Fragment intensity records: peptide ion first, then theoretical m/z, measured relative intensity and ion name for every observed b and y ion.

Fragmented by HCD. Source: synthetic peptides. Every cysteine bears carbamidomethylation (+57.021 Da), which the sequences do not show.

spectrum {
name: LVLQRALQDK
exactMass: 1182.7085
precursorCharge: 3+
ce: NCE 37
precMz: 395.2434
m/z | intensidad | asignación
147.113 | 100 | y1
213.160 | 35 | b2
262.140 | 91 | y2
341.224 | 6 | b6^2
365.714 | 3 | y6^2
390.198 | 12 | y3
429.743 | 14 | y7^2
486.285 | 61 | y8^2
503.282 | 10 | y4
535.819 | 13 | y9^2
574.320 | 17 | y5
681.441 | 24 | b6
730.421 | 34 | y6
858.479 | 44 | y7
971.563 | 15 | y8
}

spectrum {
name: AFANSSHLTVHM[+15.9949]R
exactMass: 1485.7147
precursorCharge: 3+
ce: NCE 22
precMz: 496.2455
m/z | intensidad | asignación
219.113 | 16 | b2
290.150 | 3 | b3
455.240 | 2 | y7^2
459.213 | 3 | y3
491.225 | 2 | b5
498.756 | 4 | y8^2
542.272 | 6 | y9^2
599.293 | 16 | y10^2
634.812 | 100 | y11^2
659.329 | 3 | y5
708.346 | 7 | y12^2
}

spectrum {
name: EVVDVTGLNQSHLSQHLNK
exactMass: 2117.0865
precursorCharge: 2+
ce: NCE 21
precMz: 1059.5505
m/z | intensidad | asignación
261.156 | 27 | y2
374.240 | 24 | y3
443.214 | 24 | b4
511.299 | 43 | y4
726.389 | 54 | y6
738.389 | 26 | y13^2
788.913 | 35 | y14^2
838.447 | 100 | y15^2
839.473 | 40 | y7
895.961 | 49 | y16^2
929.476 | 51 | b17^2
945.495 | 40 | y17^2
976.532 | 31 | y8
986.498 | 77 | b18^2
1063.564 | 35 | y9
1305.666 | 45 | y11
1392.712 | 35 | b13
1475.771 | 26 | y13
1576.819 | 29 | y14
}

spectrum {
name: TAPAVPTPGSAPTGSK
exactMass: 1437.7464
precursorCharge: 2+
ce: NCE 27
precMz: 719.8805
m/z | intensidad | asignación
147.113 | 1 | y1
173.092 | 1 | b2
270.145 | 2 | b3
291.166 | 1 | y3
341.182 | 15 | b4
392.214 | 1 | y4
401.209 | 3 | y9^2
440.250 | 20 | b5
451.733 | 1 | y10^2
489.267 | 5 | y5
500.259 | 6 | y11^2
537.303 | 1 | b6
549.793 | 5 | y12^2
560.304 | 1 | y6
633.838 | 33 | y14^2
638.351 | 1 | b7
647.336 | 1 | y7
669.357 | 1 | y15^2
704.357 | 1 | y8
801.410 | 15 | y9
902.458 | 2 | y10
950.494 | 1 | b11
999.511 | 100 | y11
1098.579 | 4 | y12
1169.616 | 2 | y13
1266.669 | 2 | y14
}

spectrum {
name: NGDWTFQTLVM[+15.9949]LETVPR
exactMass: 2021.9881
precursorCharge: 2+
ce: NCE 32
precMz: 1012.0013
m/z | intensidad | asignación
172.072 | 43 | b2
175.119 | 11 | y1
272.172 | 100 | y2
287.099 | 65 | b3
371.240 | 23 | y3
472.288 | 37 | y4
473.178 | 20 | b4
574.226 | 24 | b5
601.330 | 26 | y5
714.414 | 24 | y6
721.294 | 7 | b6
849.353 | 4 | b7
861.450 | 39 | y7
950.400 | 4 | b8
960.518 | 41 | y8
1063.484 | 2 | b9
1073.602 | 26 | y9
1162.553 | 3 | b10
1174.650 | 38 | y10
1302.709 | 34 | y11
1449.777 | 25 | y12
1550.825 | 13 | y13
}

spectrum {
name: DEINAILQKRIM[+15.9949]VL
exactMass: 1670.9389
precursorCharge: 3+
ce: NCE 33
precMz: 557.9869
m/z | intensidad | asignación
132.102 | 13 | y1
231.170 | 5 | y2
245.077 | 100 | b2
358.161 | 5 | b3
378.206 | 3 | y3
388.247 | 2 | y6^2
452.276 | 3 | y7^2
472.204 | 1 | b4
491.290 | 2 | y4
508.818 | 17 | y8^2
543.241 | 2 | b5
565.360 | 17 | y9^2
600.878 | 24 | y10^2
647.391 | 9 | y5
657.900 | 72 | y11^2
714.442 | 62 | y12^2
721.395 | 1 | b12^2
770.929 | 1 | b13^2
775.486 | 11 | y6
778.963 | 1 | y13^2
903.544 | 13 | y7
1016.628 | 14 | y8
1129.713 | 3 | y9
1200.750 | 1 | y10
}

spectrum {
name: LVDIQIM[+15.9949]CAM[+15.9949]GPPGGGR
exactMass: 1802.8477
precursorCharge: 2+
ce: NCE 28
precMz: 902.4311
m/z | intensidad | asignación
175.119 | 18 | y1
213.160 | 10 | b2
232.140 | 9 | y2
328.187 | 100 | b3
441.271 | 19 | b4
443.236 | 18 | y5
540.289 | 57 | y6
569.329 | 32 | b5
597.310 | 96 | y7
744.346 | 35 | y8
815.383 | 18 | y9
975.414 | 33 | y10
1122.449 | 55 | y11
1235.533 | 58 | y12
1363.592 | 30 | y13
}

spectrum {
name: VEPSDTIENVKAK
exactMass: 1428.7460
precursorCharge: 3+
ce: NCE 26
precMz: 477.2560
m/z | intensidad | asignación
147.113 | 2 | y1
218.150 | 3 | y2
223.160 | 1 | y4^2
229.118 | 31 | b2
280.182 | 1 | y5^2
326.171 | 1 | b3
344.703 | 1 | y6^2
346.245 | 3 | y3
445.313 | 1 | y4
451.769 | 2 | y8^2
509.282 | 3 | y9^2
552.798 | 7 | y10^2
559.356 | 4 | y5
601.325 | 100 | y11^2
629.278 | 1 | b6
665.846 | 1 | y12^2
688.399 | 6 | y6
742.362 | 1 | b7
801.483 | 2 | y7
902.531 | 2 | y8
1017.557 | 2 | y9
1104.589 | 3 | y10
}

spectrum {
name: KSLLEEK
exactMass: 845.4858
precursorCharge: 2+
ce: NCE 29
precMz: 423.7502
m/z | intensidad | asignación
147.113 | 100 | y1
216.134 | 6 | b2
276.155 | 9 | y2
442.302 | 6 | b4
571.345 | 32 | b5
700.388 | 6 | b6
}

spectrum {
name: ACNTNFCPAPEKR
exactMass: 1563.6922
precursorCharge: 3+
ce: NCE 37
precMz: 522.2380
m/z | intensidad | asignación
175.119 | 36 | y1
232.075 | 15 | b2
303.214 | 22 | y2
529.309 | 42 | y4
559.774 | 4 | y9^2
600.346 | 11 | y5
697.399 | 100 | y6
857.430 | 21 | y7
1004.498 | 9 | y8
1118.541 | 8 | y9
}

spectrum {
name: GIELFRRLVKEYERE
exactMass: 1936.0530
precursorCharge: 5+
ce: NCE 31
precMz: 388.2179
m/z | intensidad | asignación
148.060 | 7 | y1
171.113 | 11 | b2
298.637 | 9 | y4^2
304.162 | 57 | y2
433.204 | 93 | y3
546.642 | 30 | y12^3
589.656 | 36 | y13^3
596.267 | 100 | y4
725.310 | 30 | y5
}